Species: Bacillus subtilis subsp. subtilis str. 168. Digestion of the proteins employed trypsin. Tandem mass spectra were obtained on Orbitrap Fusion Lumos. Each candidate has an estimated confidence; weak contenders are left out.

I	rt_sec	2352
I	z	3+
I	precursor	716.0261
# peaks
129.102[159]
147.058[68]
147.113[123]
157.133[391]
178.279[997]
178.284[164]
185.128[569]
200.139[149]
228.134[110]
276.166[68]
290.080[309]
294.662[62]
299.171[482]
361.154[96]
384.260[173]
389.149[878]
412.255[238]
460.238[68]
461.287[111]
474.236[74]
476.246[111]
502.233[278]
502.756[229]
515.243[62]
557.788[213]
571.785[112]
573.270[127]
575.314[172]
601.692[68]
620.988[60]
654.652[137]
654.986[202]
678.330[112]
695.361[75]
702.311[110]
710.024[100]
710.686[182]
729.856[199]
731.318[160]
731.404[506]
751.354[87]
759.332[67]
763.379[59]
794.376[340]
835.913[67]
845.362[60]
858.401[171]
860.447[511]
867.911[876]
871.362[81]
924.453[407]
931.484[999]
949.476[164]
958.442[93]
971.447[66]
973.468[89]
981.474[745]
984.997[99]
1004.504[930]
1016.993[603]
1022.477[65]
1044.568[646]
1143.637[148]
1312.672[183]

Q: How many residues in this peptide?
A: It has 18 residues.

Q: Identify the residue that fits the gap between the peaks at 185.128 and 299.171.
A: The spacing of 114.043 matches asparagine (N), whose residue mass is 114.043.

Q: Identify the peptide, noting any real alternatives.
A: IANLFEGM[Oxidation]HIPTTEDWKK 99%

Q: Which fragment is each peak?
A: 1004.504 -> y8, 867.911 -> y14(2+), 981.474 -> y16(2+), 1016.993 -> y17(2+), 185.128 -> b2, 299.171 -> b3, 924.453 -> y15(2+), 157.133 -> a2, 794.376 -> y13(2+), 412.255 -> b4, 502.756 -> y8(2+), 654.986 -> y16(3+) M+1, 729.856 -> y12(2+), 384.260 -> a4, 949.476 -> y16-CH4SO(2+), 129.102 -> y1-H2O, 200.139 -> NL-CO internal, 654.652 -> y16(3+), 147.113 -> y1, 571.785 -> b10(2+), 678.330 -> y17(3+), 461.287 -> y3, 228.134 -> NL internal, 710.024 -> p-H2O(3+), 984.997 -> y17-CH4SO(2+), 835.913 -> y14-CH4SO(2+), 515.243 -> b9(2+)